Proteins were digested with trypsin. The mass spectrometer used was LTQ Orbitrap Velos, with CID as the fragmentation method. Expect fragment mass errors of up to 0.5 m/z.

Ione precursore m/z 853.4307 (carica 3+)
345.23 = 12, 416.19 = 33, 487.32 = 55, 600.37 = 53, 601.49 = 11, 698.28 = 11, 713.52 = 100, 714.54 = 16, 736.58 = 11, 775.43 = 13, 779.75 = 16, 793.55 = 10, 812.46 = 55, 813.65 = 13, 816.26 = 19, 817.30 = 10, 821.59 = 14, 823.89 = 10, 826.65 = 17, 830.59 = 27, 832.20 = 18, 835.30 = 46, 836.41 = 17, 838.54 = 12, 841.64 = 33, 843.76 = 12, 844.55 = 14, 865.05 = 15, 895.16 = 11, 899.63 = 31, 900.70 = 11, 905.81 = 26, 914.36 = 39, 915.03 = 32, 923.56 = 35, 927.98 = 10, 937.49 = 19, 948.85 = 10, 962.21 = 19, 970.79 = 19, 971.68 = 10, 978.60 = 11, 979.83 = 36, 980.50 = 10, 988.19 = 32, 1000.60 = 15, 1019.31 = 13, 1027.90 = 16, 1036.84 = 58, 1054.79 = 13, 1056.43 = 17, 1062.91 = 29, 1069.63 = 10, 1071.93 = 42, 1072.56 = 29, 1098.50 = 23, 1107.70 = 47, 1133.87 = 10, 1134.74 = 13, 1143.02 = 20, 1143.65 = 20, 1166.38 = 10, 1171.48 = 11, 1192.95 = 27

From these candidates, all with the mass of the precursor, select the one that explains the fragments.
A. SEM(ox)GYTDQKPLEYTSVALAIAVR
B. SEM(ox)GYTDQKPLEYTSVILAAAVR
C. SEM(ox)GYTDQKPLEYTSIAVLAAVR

B fits best. Matched b and y ions: 20 for A, 26 for B and 20 for C.

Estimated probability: 99%
Fragment ions: y7 (713.52) | b18²⁺ (1036.84) | y5 (487.32) | y8 (812.46) | y6 (600.37) | b20²⁺ (1107.70) | b19²⁺ (1071.93) | b17²⁺ (979.83) | b16²⁺ (923.56) | y4 (416.19) | y18²⁺ (988.19) | y9 (899.63) | b14²⁺ (830.59) | b22²⁺ (1192.95) | y20²⁺ or b20-H2O²⁺ (1098.50) | b21²⁺ (1143.02) | y17²⁺ (937.49) | y15²⁺ (816.26) | b9 (1056.43) | b13²⁺ (779.75) | y7 isotope (714.54) | b15-H2O²⁺ (865.05) | y10 (1000.60) | b14-H2O²⁺ (821.59) | y8 isotope (813.65) | y3 (345.23) | y9 isotope (900.70) | y21²⁺ (1171.48) | b12²⁺ (698.28) | y6 isotope (601.49) | y19²⁺ (1069.63)